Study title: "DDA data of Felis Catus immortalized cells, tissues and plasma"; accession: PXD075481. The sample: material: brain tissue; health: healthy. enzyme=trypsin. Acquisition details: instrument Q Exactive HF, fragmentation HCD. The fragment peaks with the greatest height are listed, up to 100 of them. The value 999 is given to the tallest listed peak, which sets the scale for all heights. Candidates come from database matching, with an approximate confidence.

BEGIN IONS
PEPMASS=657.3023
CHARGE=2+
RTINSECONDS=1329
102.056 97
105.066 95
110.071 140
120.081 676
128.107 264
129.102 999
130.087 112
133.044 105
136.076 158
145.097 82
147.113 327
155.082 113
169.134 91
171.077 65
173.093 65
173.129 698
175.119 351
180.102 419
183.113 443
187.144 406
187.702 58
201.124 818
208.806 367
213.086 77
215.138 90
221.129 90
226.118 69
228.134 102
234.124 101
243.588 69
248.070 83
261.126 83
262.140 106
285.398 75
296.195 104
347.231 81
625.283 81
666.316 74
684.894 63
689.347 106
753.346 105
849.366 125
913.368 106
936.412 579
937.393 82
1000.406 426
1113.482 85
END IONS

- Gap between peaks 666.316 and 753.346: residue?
  For a gap of 87.030, the match is serine (S), with residue mass 87.032.

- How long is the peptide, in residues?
  The peptide has 12 residues.

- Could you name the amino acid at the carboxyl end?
  Residue: lysine (K).

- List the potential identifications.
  {"VTISC[Carbamidomethyl]SGDM[Oxidation]SLK": 0.99}

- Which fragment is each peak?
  {"129.102": "y1-H2O", "201.124": "b2", "173.129": "a2", "936.412": "y9-CH4SO", "183.113": "b2-H2O", "1000.406": "y9", "147.113": "y1", "130.087": "y1-NH3", "689.347": "y7-CH4SO", "913.368": "y8", "133.044": "Imm-C(cam)", "753.346": "y7", "296.195": "b3-H2O", "1113.482": "y10", "347.231": "y3", "666.316": "y6"}

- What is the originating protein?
  Complement component C7 (C7, A0ABI7YWA4), residues 705 to 716.

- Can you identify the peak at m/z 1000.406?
  The peak at m/z 1000.406 is y9: the last 9 residues (SCSGDMSLK), charge 1+.